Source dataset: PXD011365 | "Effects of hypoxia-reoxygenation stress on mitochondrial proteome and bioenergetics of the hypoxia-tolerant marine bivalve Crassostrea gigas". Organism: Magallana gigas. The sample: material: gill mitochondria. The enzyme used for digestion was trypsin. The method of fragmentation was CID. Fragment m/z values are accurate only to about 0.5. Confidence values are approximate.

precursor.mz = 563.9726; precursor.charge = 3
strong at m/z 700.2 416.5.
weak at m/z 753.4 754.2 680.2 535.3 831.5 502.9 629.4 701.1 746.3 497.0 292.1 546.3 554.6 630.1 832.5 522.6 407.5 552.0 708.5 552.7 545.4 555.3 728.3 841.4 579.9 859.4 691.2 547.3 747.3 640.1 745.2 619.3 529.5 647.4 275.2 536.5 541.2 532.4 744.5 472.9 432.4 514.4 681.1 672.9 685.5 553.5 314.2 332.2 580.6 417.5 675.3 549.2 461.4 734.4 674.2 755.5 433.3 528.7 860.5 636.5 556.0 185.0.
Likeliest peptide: SPFTVDVLPDSASKVK
Conf.: 99%
Other candidates: none
PTMs: none
Molecular formula: C76H124N18O25
Calculated mass: 1688.8985 Da
Precursor error: -1.5 ppm
Bonds covered: 9 of 15
Order taken from the database: V5-D6, D10-A12, S13-K16
Ions assigned: 461.4 y4; 734.4 y7 +DSA; 831.5 y8 +P; 416.5 y8^2+; 472.9 y9^2+ +L; 629.4 y12^2+ +VDV; 680.2 y13^2+ +T; 753.4 y14^2+ +F; 502.9 y14^3+; 535.3 y15^3+ +P; 185.0 b2 +SP; 332.2 b3 +F; 647.4 b6 +TVD; 746.3 b7 +V; 859.4 b8 +L; 314.2 b3-H2O; 728.3 b7-H2O; 747.3 b7 M+1; 832.5 y8 M+1; 860.5 b8 M+1